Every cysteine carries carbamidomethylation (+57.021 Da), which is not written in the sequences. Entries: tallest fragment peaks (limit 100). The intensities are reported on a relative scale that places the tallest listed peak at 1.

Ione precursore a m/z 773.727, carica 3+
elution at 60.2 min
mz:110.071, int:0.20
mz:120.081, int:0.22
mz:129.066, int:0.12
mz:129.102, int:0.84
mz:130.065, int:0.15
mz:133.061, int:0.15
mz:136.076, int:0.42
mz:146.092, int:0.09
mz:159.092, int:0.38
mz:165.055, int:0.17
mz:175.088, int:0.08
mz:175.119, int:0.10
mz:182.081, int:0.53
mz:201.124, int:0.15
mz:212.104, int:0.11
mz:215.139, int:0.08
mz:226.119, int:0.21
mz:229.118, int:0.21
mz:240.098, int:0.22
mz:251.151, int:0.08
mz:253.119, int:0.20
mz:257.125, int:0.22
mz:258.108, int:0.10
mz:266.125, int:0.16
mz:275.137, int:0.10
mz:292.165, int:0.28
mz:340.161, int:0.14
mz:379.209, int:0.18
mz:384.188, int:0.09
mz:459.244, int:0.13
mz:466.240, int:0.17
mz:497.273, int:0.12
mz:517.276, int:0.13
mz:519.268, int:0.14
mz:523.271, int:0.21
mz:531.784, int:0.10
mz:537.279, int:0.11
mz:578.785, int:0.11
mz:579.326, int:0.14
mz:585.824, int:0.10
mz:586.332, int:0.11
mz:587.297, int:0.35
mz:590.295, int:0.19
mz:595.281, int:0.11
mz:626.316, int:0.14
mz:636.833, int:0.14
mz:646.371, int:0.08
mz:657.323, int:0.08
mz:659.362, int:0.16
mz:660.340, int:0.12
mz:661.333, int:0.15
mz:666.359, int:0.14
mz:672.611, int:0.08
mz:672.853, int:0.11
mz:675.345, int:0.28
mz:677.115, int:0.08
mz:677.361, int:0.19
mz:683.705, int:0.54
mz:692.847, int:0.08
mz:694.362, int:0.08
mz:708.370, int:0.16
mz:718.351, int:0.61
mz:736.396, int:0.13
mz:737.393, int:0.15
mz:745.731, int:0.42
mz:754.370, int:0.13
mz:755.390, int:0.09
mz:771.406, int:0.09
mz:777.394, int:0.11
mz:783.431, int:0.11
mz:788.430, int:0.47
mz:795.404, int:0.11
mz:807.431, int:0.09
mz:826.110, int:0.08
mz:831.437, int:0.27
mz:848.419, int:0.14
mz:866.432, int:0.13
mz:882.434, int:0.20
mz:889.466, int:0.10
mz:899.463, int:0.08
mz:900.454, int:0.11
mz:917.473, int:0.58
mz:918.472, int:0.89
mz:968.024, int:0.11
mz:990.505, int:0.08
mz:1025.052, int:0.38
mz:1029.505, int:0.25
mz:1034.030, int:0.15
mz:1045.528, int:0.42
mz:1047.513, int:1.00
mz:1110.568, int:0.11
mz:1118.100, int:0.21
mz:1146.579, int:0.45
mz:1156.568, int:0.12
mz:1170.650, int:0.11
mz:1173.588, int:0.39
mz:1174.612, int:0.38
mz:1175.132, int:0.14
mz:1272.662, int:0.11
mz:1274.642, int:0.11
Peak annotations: 182.081 y1 +Y, 253.119 y2 +A, 590.295 y5 +HLS, 661.333 y6 +A, 718.351 y7 +G, 831.437 y8 +I, 918.472 y9 +S, 1047.513 y10 +E, 1146.579 y11 +V, 1274.642 y12 +Q, 292.165 b2 +KY, 517.276 b4 +PQ, 675.345 b6 +SA, 788.430 b7 +L, 917.473 b8 +E, 459.244 b8++, 1045.528 b9 +Q, 523.271 b9++, 1173.588 b10 +Q, 587.297 b10++, 1272.662 b11 +V, 636.833 b11++, 990.505 b18++, 1034.030 b19++ +S, 1029.505 y10-H2O, 275.137 b2-NH3, 771.406 b7-NH3, 899.463 b8-H2O, 900.454 b8-NH3, 1156.568 b10-NH3, 578.785 b10-NH3++, 692.847 b12-NH3++, 129.066 int(GA), 201.124 int(SI), 226.119 int(PQ), 229.118 int(VE), 240.098 int(EQ-H2O), 251.151 int(HL), 257.125 int(QQ), 258.108 int(EQ), 266.125 int(GAH), 379.209 int(IGAH), 384.188 int(PQSA), 497.273 int(PQSAL), 626.316 int(PQSALE), 110.071 imm. H, 136.076 imm. Y
Putative peptide: KYPQSALEQQVESIGAHLSAY
Est. probability: 0.99
Elemental formula: C103H159N27O34
Calculated monoisotopic mass: 2318.1543 Da
Matched intensity: 57%
Bond coverage: 16 of 20
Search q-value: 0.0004
Cleavage: one end was not made by the enzyme

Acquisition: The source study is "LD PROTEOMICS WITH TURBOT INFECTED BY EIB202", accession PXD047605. Organism: Scophthalmus maximus. Conditions of this sample: material: liver lipid droplets; time: 48 hours post-injection; treatment: PBS injection (control). Enzyme used for proteolysis: trypsin. Tandem mass spectra were obtained on Q Exactive HF by means of HCD fragmentation.